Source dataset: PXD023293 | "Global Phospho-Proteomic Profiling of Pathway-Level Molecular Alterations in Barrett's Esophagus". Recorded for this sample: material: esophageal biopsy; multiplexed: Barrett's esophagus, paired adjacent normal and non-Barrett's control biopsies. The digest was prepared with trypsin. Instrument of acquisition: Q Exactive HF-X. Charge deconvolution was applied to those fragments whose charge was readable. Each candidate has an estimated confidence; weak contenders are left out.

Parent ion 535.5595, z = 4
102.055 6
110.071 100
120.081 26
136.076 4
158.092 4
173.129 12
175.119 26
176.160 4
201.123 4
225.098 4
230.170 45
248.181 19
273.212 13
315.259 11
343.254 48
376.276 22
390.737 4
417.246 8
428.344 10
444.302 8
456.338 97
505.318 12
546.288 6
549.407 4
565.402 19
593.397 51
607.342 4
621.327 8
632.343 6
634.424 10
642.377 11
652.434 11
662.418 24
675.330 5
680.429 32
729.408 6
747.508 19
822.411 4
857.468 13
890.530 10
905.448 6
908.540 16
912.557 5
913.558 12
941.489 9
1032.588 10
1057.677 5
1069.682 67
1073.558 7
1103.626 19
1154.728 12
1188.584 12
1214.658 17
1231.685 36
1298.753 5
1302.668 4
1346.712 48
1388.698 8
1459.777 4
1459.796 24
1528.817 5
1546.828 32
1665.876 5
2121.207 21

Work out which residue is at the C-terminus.
R (arginine).

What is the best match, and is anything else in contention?
[+229.1629]-LLHSLDQAK[+229.1629]EELER, 0.99

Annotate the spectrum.
102.055: imm(E), 110.071: imm(H), 158.092: y1-17, 173.129: internal SL-28, 175.119: y1, 201.123: internal SL, 225.098: internal HS, 230.170: tag ion, 315.259: a1, 343.254: b1, 417.246: y3, 428.344: a2, 456.338: b2, 546.288: y4, 565.402: a3, 593.397: b3, 607.342: y8-18^2+, 652.434: a4, 662.418: b4-18, 675.330: y5, 680.429: b4, 890.530: b6-18, 908.540: b6, 1032.588: y6, 1103.626: y7, 1214.658: y8-17, 1231.685: y8, 1346.712: y9, 1459.796: y10, 1528.817: y11-18, 1546.828: y11, 1665.876: y12-18